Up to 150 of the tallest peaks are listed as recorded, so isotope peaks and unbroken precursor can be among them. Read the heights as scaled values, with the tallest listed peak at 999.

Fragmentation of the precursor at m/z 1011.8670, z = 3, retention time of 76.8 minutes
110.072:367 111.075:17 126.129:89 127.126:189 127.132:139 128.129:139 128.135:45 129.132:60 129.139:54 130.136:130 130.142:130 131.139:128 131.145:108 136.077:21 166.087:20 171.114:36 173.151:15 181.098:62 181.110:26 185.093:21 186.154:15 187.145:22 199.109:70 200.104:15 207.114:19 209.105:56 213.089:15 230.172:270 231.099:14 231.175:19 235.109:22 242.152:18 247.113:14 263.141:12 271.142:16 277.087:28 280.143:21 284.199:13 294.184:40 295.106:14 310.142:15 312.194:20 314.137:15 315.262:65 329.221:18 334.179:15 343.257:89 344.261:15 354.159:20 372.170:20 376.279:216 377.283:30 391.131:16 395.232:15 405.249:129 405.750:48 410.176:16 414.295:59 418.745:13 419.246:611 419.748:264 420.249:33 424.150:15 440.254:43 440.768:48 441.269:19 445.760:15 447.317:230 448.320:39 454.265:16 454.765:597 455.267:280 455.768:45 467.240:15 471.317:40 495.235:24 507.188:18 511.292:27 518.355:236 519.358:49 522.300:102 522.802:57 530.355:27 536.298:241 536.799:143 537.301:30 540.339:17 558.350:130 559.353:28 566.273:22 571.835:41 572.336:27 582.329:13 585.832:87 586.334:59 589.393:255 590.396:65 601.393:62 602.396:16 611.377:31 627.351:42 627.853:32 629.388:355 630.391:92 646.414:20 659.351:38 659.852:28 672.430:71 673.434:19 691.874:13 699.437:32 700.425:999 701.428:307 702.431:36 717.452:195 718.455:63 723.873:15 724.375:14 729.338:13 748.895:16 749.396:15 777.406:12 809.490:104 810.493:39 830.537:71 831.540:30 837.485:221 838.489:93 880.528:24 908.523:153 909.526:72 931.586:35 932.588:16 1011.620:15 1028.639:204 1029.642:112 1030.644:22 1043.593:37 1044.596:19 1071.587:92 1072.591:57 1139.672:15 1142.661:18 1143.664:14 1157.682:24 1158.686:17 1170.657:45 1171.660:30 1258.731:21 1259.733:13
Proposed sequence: [TMT6plex]-IAGSAAHAYVM[Oxidation]ENGGTTEPTIQAAAK[TMT6plex] 99%
Modifications: a TMT 6/10/11-plex tag on the N-terminus, oxidation on M11 and a TMT 6/10/11-plex tag on K26 | Calculated monoisotopic mass: 3032.5643 Da | Precursor mass error: +4.9 ppm | Share of listed intensity explained: 91% | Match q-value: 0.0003 | From protein: Urocanate reductase (Dhaf_4309, B8FUP4) | Observed mass: 3032.579 Da | Order not fixed by the main ion series: N13-T16
Fragment assignments: 110.072 (imm H); 111.075 (imm H isotope); 126.129 (reporter); 127.126 (reporter); 127.132 (reporter); 128.129 (reporter); 128.135 (reporter); 129.132 (reporter); 129.139 (reporter); 130.136 (reporter); 130.142 (reporter); 131.139 (reporter); 131.145 (reporter); 136.077 (imm Y); 171.114 (PT-CO internal); 181.098 (PT-H2O internal); 181.110 (AH-CO internal); 199.109 (PT internal); 200.104 (QA internal); 207.114 (AY-CO internal); 209.105 (AH internal); 213.089 (TE-H2O internal); 230.172 (tag ion); 231.099 (TE internal); 231.175 (tag ion isotope); 235.109 (AY internal); 242.152 (IQ internal); 247.113 (VM[Oxidation] internal); 263.141 (YV internal); 271.142 (QAA internal); 277.087 (M[Oxidation]E internal); 280.143 (AAH internal); 294.184 (PTI-H2O internal); 312.194 (PTI internal); 315.262 (a1); 334.179 (AYV internal); 343.257 (b1); 344.261 (b1 isotope); 372.170 (HAY internal); 376.279 (y1); 377.283 (y1 isotope); 391.131 (M[Oxidation]EN internal); 410.176 (YVM[Oxidation] internal); 414.295 (b2); 419.246 (b7^2); 419.748 (b7^2 isotope); 420.249 (b7^2 2nd isotope); 440.254 (PTIQ internal); 445.760 (b8-H2O^2); 447.317 (y2); 448.320 (y2 isotope); 454.765 (b8^2); 455.267 (b8^2 isotope); 455.768 (b8^2 2nd isotope); 471.317 (b3); 511.292 (PTIQA internal); 518.355 (y3); 519.358 (y3 isotope); 530.355 (a4); 536.298 (b9^2); 536.799 (b9^2 isotope); 537.301 (b9^2 2nd isotope); 540.339 (b4-H2O); 558.350 (b4); 559.353 (b4 isotope); 582.329 (PTIQAA internal); 585.832 (b10^2); 586.334 (b10^2 isotope); 589.393 (y4); 590.396 (y4 isotope); 601.393 (a5); 602.396 (a5 isotope); 611.377 (b5-H2O); 629.388 (b5); 630.391 (b5 isotope); 659.351 (b11^2); 659.852 (b11^2 isotope); 672.430 (a6); 673.434 (a6 isotope); 700.425 (b6); 701.428 (b6 isotope); 702.431 (b6 2nd isotope); 717.452 (y5); 718.455 (y5 isotope); 723.873 (b12^2); 724.375 (b12^2 isotope); 809.490 (a7); 810.493 (a7 isotope); 830.537 (y6); 831.540 (y6 isotope); 837.485 (b7); 838.489 (b7 isotope); 880.528 (a8); 908.523 (b8); 909.526 (b8 isotope); 931.586 (y7); 932.588 (y7 isotope); 1028.639 (y8); 1029.642 (y8 isotope); 1030.644 (y8 2nd isotope); 1043.593 (a9); 1044.596 (a9 isotope); 1071.587 (b9); 1072.591 (b9 isotope); 1139.672 (y9-H2O); 1142.661 (a10); 1143.664 (a10 isotope); 1157.682 (y9); 1158.686 (y9 isotope); 1170.657 (b10); 1171.660 (b10 isotope); 1258.731 (y10); 1259.733 (y10 isotope)

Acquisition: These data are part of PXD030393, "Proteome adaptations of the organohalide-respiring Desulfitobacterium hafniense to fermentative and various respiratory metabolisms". Material from Desulfitobacterium hafniense DCB-2 was analysed. Experimental condition: strain: DCB-2; material: cells; extract: OFF-Gel peptide fraction; fraction: 05. The protease used was trypsin. Instrument and fragmentation method: Orbitrap Fusion Lumos, HCD.